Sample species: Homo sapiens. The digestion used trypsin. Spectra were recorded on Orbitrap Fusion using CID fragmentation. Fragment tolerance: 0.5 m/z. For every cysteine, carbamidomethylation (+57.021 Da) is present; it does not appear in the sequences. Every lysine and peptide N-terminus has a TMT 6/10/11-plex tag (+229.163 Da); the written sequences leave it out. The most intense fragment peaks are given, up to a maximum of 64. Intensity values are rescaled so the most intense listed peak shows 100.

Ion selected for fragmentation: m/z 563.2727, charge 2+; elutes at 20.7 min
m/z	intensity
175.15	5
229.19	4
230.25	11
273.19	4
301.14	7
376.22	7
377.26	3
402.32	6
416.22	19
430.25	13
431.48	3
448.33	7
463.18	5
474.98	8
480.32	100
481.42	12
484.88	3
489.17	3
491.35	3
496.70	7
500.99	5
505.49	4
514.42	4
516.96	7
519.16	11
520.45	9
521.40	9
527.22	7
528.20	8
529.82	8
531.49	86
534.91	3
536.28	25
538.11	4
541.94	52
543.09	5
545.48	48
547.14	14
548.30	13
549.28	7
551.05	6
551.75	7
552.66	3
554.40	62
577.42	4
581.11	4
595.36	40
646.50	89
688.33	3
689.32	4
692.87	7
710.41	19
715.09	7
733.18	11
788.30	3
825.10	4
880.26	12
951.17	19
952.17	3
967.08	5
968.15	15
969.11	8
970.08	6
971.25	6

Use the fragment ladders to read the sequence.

The 2+ precursor ion, m/z 563.2727, has neutral mass 1124.531 Da.

From the C-terminus, the y series, with water plus one proton (19.018) as its origin:
y1 175.15: +156.13 = R
y? 480.32: +305.17 = an open gap
y? 595.36: +115.04 = D
y? 710.41: +115.05 = D
Step from the final y ion to the whole peptide (MH+): 415.13 = a gap that could be W, or A + D, or E + G, or S + V, after taking off the terminal +229.16

b series, reading in from the N-terminus, initial value a proton (1.007):
b1 301.14: +300.13 = A with the terminal +229.16
b2 416.22: +115.08 = D
b3 531.49: +115.27 = D
b4 646.50: +115.01 = D
b5 733.18: +86.68 = S
b6 880.26: +147.08 = F
Going from the last b ion to the whole peptide (MH+ minus water): 227.27 = a gap that could be A + R, or L/I + N, or Q + V

Between the cleavages of b 880.26 and y 175.15, by the precursor mass: 71.14 = A

The peptide in the match is ADDDSFAR, at 1124.530 Da by calculation.

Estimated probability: 0.99
Fragment matches:
m/z 175.15: y1+
m/z 229.19: y2-NH3+
m/z 273.19: a1+
m/z 301.14: b1+
m/z 376.22: y3-NH3+
m/z 416.22: b2+
m/z 480.32: y4+
m/z 481.42: y4+ 13C
m/z 531.49: b3+
m/z 554.40: parent-H2O++
m/z 577.42: y5-H2O+
m/z 595.36: y5+
m/z 646.50: b4+
m/z 710.41: y6+
m/z 733.18: b5+
m/z 880.26: b6+